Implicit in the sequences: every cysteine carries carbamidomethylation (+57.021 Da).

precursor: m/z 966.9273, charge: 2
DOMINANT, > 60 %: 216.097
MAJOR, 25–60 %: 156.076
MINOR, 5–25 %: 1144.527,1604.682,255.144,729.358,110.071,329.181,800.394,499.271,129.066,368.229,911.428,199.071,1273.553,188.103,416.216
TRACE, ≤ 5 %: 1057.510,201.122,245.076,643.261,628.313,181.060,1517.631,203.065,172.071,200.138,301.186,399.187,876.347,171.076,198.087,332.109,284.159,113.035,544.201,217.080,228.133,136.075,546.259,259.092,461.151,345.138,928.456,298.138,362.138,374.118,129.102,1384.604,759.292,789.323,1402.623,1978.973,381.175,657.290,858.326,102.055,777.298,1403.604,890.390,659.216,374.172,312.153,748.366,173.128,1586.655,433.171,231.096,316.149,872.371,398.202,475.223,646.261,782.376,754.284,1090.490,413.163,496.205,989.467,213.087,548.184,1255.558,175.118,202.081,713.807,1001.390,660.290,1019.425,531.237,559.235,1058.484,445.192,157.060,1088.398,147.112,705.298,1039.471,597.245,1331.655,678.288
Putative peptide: TNISDEESEQATEMLVH
Confidence: firm
Modified residues: none; Elemental formula: C78H125N21O34S; Calculated monoisotopic mass: 1931.8419 Da; Precursor mass error: -0.9 ppm; Explained intensity: 82%; Bonds covered: 15 of 16; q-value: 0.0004; Peptide ends: one end was not made by the enzyme
Peak identities: 156.076 [y1], 255.144 [y2], 368.229 [y3], 499.271 [y4], 628.313 [y5], 729.358 [y6], 800.394 [y7], 928.456 [y8], 1057.510 [y9], 1144.527 [y10], 1273.553 [y11], 1402.623 [y12], 1517.631 [y13], 1604.682 [y14], 216.097 [b2], 329.181 [b3], 416.216 [b4], 531.237 [b5], 660.290 [b6], 789.323 [b7], 876.347 [b8], 782.376 [y7-H2O], 911.428 [y8-NH3], 1039.471 [y9-H2O], 1255.558 [y11-H2O], 1384.604 [y12-H2O], 1586.655 [y14-H2O], 198.087 [b2-H2O], 199.071 [b2-NH3], 312.153 [b3-NH3], 398.202 [b4-H2O], 399.187 [b4-NH3], 643.261 [b6-NH3], 188.103 [a2], 301.186 [a3], 173.128 [internal IS-CO], 200.138 [internal NI-CO], 201.122 [internal IS], 203.065 [internal SD], 213.087 [internal TE-H2O], 217.080 [internal ES], 228.133 [internal NI], 231.096 [internal TE], 245.076 [internal DE], 259.092 [internal EE], 298.138 [internal ISD-H2O], 316.149 [internal ISD], 332.109 [internal SDE], 345.138 [internal SEQ], 362.138 [internal TEM], 374.118 [internal DEE], 374.172 [internal EML], 433.171 [internal ATEM], 445.192 [internal ISDE], 461.151 [internal SDEE], 475.223 [internal TEML], 102.055 [Imm-E], 110.071 [Imm-H]

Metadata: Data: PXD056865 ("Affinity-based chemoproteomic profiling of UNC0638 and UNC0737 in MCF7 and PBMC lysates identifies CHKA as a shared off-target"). Sample species: Homo sapiens. Sample conditions: strain: peripheral blood mononuclear cells; material: whole cell lysate; extract: affinity pull-down on immobilised UNC0965 (biotinylated UNC0638). Digestion: trypsin. The instrument used was Q Exactive. Note that fragments of known charge are reported as if singly charged.